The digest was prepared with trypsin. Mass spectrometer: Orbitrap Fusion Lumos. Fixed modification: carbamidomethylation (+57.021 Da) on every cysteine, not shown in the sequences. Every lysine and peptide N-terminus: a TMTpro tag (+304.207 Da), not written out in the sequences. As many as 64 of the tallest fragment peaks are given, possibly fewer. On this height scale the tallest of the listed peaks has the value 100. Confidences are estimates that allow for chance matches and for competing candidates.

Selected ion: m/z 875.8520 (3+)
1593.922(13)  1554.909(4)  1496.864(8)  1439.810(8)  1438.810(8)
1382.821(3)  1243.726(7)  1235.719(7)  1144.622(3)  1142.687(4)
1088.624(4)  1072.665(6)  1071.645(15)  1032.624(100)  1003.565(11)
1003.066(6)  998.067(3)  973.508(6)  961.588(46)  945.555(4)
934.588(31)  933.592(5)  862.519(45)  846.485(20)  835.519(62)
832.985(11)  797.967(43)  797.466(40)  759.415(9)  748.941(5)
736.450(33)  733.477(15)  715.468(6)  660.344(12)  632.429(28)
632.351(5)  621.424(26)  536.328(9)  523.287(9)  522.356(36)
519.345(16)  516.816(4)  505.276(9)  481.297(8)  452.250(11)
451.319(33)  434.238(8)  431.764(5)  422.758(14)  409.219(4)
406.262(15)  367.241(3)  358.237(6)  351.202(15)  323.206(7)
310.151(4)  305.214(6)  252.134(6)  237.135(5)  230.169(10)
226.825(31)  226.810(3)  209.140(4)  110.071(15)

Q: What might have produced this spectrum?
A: {"TLLTQ(deam)VAPPGVTAHVVDVAK": "very high, 99%"}

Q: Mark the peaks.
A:
1032.624 b7
835.519 y5
961.588 b6
862.519 b5
797.967 y13^2 13C
797.466 y13^2
522.356 y2
451.319 y1
736.450 y4
934.588 y6
632.429 b3
621.424 y3
846.485 b14^2
519.345 b2
733.477 b4
351.202 int PPGV
406.262 b1
110.071 immonium H
1071.645 y7
1593.922 y13
452.250 int PPGVT
832.985 y14^2
1003.565 b17^2 13C
536.328 y7^2
523.287 int PPGVTA
1496.864 y12
1243.726 y9
1003.066 b17^2
252.134 int PPG
305.214 tag ion
715.468 b4-H2O
748.941 y12^2
933.592 a6
237.135 int HV
1142.687 y8
1554.909 b13
310.151 int TAH
945.555 b16^2
209.140 int HV-CO
409.219 int VTAH
1382.821 b11